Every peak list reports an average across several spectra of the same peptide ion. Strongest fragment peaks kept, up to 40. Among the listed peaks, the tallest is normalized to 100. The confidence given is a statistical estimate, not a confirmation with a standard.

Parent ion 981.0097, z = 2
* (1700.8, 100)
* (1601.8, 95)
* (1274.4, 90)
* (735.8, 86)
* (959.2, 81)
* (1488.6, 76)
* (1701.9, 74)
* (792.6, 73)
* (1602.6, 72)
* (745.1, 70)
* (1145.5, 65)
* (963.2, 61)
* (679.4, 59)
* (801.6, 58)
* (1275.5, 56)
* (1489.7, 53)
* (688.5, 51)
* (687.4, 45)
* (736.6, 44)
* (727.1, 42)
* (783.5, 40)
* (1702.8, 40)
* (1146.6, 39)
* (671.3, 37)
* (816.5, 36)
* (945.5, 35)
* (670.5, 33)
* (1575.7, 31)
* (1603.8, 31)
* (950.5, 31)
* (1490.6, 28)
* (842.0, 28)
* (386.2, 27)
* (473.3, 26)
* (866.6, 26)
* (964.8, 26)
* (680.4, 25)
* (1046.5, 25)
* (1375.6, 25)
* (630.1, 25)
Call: TQRPSTC[Carbamidomethyl]NTVETLLVNK, probability 0.99
Modified residues: carbamidomethylation on C7; Molecular formula: C81H141N25O29S; Calculated mass: 1960.0048 Da; Cleavages seen: 11 of 16; Protein: Gamma-glutamyl phosphate reductase (proA, P07004); Location: 247-263; Taxon: Escherichia coli; Order not shown by the fragments: T1-Q2, P4-T6, C7-N8, N16-K17
Ions assigned:
1700.8	b15
1601.8	b14
1274.4	b11
1488.6	b13
1701.9	b15 iso1
1145.5	b10
801.6	b14^2
1275.5	b11 iso1
1489.7	b13 iso1
688.5	b12^2
687.4	y6
1146.6	b10 iso1
671.3	b6
816.5	y7
945.5	b8
1575.7	y14
842.0	b15-H2O^2
386.2	b3
473.3	y4
866.6	y15^2
1046.5	b9
1375.6	b12

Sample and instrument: The sample was obtained from Escherichia coli. Ions fragmented via CID. The fragment scans are low resolution (about ±0.5 m/z).